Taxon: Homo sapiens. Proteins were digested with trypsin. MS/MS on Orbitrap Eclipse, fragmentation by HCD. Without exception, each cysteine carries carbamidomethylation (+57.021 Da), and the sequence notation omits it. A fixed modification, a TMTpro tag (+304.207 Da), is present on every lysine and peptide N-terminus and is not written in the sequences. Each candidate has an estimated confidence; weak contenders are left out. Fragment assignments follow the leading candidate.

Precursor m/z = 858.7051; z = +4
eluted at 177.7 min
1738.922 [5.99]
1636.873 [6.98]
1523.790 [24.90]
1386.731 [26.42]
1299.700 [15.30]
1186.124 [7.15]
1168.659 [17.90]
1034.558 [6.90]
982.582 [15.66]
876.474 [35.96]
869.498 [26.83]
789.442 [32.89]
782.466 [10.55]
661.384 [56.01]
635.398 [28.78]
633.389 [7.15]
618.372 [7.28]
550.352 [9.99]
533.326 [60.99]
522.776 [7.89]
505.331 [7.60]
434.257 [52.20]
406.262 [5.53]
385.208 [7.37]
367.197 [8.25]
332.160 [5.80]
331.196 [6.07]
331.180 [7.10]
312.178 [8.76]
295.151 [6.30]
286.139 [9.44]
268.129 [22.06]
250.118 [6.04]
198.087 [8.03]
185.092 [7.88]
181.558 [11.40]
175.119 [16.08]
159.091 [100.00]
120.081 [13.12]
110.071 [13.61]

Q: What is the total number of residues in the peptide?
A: The peptide has 26 residues.

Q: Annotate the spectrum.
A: 175.12 y1; 312.18 y2; 635.40 y5; 782.47 y6; 869.50 y7; 982.58 y8; 1168.66 y9; 1299.70 y10; 1386.73 y11; 1523.79 y12; 1636.87 y13; 434.26 b1; 533.33 b2; 661.38 b3; 789.44 b4; 876.47 b5; 295.15 y2-NH3; 618.37 y5-NH3; 406.26 a1; 505.33 a2; 633.39 a3; 185.09 int(PS); 268.13 int(PST-H2O); 286.14 int(PST); 332.16 int(SFP); 385.21 int(PSTV); 110.07 Imm-H; 120.08 Imm-F; 159.09 Imm-W

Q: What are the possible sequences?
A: EVQQSWPSTVFTTLHSMWLSFPLIHR
Confidence in the match: 99%

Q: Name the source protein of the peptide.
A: UDP-N-acetylglucosamine transferase subunit ALG14 (ALG14, Q96F25), residues 110 to 135.

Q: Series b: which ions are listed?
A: b1, b2, b3, b4 and b5.

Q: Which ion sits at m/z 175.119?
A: The peak at m/z 175.119 is assigned to y1, which represents the last residue (R), charge 1+.

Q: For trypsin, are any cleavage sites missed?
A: None present.